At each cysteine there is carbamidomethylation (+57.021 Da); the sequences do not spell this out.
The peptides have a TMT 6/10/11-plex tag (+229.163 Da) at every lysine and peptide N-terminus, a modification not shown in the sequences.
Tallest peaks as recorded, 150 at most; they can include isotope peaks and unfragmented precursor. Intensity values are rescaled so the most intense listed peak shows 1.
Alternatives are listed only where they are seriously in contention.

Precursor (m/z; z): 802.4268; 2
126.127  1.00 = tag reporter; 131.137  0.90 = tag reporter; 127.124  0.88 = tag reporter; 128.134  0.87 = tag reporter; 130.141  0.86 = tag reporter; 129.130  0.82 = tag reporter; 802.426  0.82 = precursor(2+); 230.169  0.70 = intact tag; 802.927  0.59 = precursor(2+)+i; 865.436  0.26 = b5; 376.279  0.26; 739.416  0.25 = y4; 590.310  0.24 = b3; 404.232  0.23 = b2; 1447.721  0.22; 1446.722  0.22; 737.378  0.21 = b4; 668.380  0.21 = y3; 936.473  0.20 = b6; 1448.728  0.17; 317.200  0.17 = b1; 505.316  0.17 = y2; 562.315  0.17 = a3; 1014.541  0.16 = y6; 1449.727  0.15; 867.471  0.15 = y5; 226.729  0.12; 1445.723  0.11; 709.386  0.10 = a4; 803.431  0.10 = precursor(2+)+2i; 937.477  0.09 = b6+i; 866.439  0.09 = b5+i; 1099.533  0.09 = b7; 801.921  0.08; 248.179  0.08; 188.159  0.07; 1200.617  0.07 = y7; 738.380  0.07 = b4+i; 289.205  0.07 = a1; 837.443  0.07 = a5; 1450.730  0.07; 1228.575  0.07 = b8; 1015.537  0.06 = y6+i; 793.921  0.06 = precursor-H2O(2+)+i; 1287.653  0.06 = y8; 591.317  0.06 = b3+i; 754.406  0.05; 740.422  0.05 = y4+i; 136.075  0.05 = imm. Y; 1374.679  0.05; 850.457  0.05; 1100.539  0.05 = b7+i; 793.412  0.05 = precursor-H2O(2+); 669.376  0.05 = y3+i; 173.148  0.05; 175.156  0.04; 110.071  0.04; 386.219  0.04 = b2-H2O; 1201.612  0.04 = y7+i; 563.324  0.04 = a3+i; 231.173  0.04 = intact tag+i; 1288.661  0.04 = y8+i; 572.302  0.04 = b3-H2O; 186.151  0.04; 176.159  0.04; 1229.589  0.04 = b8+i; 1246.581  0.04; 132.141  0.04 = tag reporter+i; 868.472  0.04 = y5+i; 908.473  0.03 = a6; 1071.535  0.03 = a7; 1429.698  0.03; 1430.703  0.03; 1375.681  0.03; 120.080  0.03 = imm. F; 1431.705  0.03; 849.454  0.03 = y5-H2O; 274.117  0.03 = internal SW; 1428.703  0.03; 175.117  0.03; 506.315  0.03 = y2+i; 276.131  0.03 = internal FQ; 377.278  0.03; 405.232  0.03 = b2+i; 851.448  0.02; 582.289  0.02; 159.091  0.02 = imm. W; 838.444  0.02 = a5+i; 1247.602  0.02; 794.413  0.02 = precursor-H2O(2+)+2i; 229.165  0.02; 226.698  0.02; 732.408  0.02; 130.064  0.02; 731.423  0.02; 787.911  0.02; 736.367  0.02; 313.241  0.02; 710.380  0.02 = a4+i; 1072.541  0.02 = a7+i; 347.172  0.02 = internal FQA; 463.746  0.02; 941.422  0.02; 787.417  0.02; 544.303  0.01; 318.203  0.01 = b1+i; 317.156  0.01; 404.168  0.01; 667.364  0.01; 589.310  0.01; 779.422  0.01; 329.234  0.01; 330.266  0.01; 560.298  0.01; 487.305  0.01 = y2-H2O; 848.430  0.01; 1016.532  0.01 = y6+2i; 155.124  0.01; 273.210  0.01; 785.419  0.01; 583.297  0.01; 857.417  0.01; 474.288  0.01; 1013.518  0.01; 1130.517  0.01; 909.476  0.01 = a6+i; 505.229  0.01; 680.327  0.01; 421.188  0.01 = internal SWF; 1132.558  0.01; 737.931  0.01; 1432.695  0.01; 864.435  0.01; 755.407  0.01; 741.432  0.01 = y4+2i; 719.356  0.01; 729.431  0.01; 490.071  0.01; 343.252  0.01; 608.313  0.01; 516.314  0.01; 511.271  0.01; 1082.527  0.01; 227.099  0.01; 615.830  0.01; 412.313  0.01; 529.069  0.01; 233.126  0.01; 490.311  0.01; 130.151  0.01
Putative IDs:
1) SSWFQAYEK: high, 99%
Formula: C70[13C]8H112N14[15N]2O20
Calculated mass: 1602.8448 Da
Error: -3.6 ppm
Matched intensity: 81%
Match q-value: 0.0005
Cleavage: one end was not made by the enzyme
Order taken from the database: none

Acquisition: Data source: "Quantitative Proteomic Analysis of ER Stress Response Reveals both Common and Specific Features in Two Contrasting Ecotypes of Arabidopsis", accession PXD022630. Organism of origin: Arabidopsis thaliana. Sample details: material: whole seedlings. Cleaved with trypsin. Tandem mass spectra were obtained on Q Exactive by means of HCD fragmentation.